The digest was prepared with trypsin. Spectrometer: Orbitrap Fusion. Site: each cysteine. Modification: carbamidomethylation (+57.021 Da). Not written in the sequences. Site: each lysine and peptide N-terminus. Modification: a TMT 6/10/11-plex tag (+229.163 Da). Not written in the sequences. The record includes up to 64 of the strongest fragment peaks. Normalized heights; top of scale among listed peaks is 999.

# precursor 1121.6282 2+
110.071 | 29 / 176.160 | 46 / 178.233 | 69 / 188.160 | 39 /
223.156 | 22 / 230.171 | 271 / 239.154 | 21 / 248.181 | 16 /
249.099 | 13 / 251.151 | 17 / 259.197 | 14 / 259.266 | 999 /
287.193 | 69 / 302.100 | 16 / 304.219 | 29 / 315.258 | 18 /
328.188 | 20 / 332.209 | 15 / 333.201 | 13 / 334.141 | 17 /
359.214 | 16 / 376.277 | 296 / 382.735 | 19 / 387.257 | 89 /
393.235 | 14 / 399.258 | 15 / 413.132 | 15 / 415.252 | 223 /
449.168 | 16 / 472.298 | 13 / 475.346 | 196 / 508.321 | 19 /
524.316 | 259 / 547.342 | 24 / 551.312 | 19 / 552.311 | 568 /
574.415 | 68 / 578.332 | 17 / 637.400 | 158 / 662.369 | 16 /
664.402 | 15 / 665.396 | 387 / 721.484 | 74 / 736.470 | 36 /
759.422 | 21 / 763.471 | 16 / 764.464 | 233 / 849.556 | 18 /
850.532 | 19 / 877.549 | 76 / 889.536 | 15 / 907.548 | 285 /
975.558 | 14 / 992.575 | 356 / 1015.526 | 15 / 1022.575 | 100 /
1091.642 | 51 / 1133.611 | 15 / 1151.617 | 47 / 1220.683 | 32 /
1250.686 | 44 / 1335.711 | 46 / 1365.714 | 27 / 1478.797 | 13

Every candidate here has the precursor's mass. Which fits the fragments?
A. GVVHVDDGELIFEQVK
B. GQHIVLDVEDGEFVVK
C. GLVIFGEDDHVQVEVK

Best fit: B

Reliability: confident
Peak labels: 552.311 (b3); 665.396 (b4); 992.575 (b7); 376.277 (y1); 907.548 (y6); 230.171 (whole tag); 524.316 (a3); 764.464 (b5); 415.252 (b2); 475.346 (y2); 637.400 (a4); 1022.575 (y7); 387.257 (a2); 877.549 (b6); 721.484 (y4); 287.193 (b1); 574.415 (y3); 1091.642 (b8); 1151.617 (y8); 1335.711 (b10); 1250.686 (y9); 736.470 (a5); 1220.683 (b9); 110.071 (Imm-H); 1365.714 (y10); 223.156 (internal-HI-CO); 328.188 (internal-VLD); 850.532 (y5); 849.556 (a6); 334.141 (internal-GEF); 251.151 (internal-HI); 449.168 (internal-DGEF); 302.100 (internal-EDG); 889.536 (y6-H2O); 1133.611 (y8-H2O); 975.558 (b7-NH3); 259.197 (a1); 1478.797 (y11)